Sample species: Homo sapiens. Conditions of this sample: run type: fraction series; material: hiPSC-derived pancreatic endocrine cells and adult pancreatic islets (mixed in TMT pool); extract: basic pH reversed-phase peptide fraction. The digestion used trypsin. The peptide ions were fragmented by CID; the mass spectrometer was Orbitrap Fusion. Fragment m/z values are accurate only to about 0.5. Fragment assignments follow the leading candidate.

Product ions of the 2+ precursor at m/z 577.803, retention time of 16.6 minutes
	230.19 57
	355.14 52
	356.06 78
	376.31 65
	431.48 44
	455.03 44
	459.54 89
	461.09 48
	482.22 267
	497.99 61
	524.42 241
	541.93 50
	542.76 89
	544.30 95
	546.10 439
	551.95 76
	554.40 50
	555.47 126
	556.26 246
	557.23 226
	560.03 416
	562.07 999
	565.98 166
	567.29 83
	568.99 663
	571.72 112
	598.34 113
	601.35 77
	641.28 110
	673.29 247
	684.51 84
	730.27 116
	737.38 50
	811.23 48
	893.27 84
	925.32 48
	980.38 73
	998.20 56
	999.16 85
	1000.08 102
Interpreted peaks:
* 482.22 = y4
* 811.23 = y7
* 544.30 = b3
* 673.29 = b4
* 730.27 = b5
* 893.27 = b6
* 980.38 = b7
* 568.99 = p-H2O^2
First choice: (tmt)-NSLEGYSR - confident
Elemental formula: C46[13C]4H80N13[15N]O17
Theoretical neutral mass: 1153.5930 Da
Matched intensity: 26%
Backbone bonds with an ion: 6 of 7
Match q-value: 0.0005
Species: Homo sapiens
Observed mass: 1153.591 Da
Residues whose order the peaks leave open: S2-L3